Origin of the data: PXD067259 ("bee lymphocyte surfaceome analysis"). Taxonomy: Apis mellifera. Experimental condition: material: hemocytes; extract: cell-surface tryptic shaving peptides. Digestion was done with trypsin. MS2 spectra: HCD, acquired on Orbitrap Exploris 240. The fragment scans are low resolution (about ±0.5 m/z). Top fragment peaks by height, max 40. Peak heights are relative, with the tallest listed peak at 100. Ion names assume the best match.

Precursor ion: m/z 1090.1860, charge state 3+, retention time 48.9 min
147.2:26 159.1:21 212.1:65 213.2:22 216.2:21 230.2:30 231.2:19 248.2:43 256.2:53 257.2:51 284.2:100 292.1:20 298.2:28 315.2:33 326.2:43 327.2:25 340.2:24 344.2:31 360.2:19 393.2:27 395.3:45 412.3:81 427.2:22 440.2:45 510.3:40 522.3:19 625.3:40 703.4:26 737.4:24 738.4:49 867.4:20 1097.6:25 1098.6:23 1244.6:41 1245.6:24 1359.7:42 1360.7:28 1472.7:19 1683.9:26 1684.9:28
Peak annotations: 147.2 is y1; 248.2 is y2; 395.3 is y3; 510.3 is y4; 625.3 is y5; 738.4 is y6; 867.4 is y7; 1097.6 is y9; 1244.6 is y10; 1359.7 is y11; 1472.7 is y12; 1683.9 is y14; 230.2 is y2-H2O; 440.2 is b4-NH3; 703.4 is b6-H2O; 159.1 is Imm-W; 1245.6 is y10 iso1; 1360.7 is y11 iso1; 1684.9 is y14 iso1
Putative peptide: ISQQTYQPWKPNNPNLDFTEEIDDFTK
Confidence: 0.90
Matched intensity: 45%
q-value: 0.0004
Observed mass: 3267.536 Da
Order taken from the database: I1-N13, P14-N15, T19-E20